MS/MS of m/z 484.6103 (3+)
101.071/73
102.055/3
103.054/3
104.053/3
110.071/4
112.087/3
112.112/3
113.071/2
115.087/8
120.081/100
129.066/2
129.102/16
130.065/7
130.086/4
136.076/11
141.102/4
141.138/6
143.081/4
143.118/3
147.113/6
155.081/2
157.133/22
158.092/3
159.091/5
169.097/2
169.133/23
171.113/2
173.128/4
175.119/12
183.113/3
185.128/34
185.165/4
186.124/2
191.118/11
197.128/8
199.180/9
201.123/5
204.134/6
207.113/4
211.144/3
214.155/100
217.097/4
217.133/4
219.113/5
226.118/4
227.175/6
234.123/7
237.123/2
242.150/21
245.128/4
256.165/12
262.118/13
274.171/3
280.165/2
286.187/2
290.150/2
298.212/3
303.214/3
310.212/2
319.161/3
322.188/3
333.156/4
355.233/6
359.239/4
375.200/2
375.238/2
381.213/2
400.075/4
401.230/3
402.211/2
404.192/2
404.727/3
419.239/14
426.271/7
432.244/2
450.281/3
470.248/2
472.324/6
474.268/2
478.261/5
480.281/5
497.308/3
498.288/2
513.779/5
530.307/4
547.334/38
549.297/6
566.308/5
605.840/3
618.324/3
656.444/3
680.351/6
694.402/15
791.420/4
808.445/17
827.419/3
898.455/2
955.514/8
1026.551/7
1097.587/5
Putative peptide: (cam)-ALLAAFNFPFRK
Estimated confidence: 0.85
Runners-up: none close
Chemical formula: C71H106N18O15 | Calculated monoisotopic mass: 1450.8085 Da | Precursor error: +0.4 ppm | Cleavages seen: 11 of 11 | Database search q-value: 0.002 | From protein: Large ribosomal subunit protein uL5 (rplE, B6EPT7) | Location: 168-179
Peak assignments:
- 214.155: a2
- 120.081: imm(F)
- 101.071: a1
- 547.334: y4
- 185.128: internal LA
- 157.133: internal LA-CO
- 242.150: b2
- 808.445: y6
- 129.102: y1-H2O
- 694.402: y5
- 262.118: internal FN
- 256.165: internal LAA
- 191.118: internal AF-CO
- 199.180: internal LL-CO
- 955.514: y7
- 115.087: internal AA-CO
- 1026.551: y8
- 426.271: b4
- 234.123: internal FN-CO
- 147.113: y1
- 227.175: internal LL
- 549.297: y9(2+)
- 355.233: b3
- 219.113: internal AF
- 478.261: y7(2+)
- 513.779: y8(2+)
- 1097.587: y9
- 245.128: internal FP
- 530.307: y4-NH3
- 333.156: internal AFN
- 791.420: y6-NH3
- 143.081: internal AA
- 217.133: y3-NH3(2+)
- 130.086: y1-NH3
- 605.840: y10(2+)
- 274.171: y4(2+)
- 298.212: internal LLA
- 497.308: b5
- 401.230: internal PFR
- 450.281: y3
- 112.087: imm(R-NH3)
- 303.214: y2
- 404.727: y6(2+)
- 404.192: internal AAFN
- 286.187: y2-NH3
- 290.150: internal AAF
- 129.066: b1

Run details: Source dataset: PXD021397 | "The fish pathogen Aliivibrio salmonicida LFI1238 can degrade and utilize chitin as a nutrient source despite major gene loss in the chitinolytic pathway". The sample is from Aliivibrio salmonicida LFI1238. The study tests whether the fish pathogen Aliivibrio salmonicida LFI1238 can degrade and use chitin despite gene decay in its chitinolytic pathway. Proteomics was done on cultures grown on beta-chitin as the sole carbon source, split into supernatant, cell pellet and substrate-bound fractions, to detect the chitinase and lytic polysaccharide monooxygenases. Sample details: strain: LFI1238; medium: minimal medium with 1% beta-chitin as sole carbon source; time: mid-exponential phase. Protein digestion was performed with trypsin. Acquisition details: instrument Q Exactive, fragmentation HCD.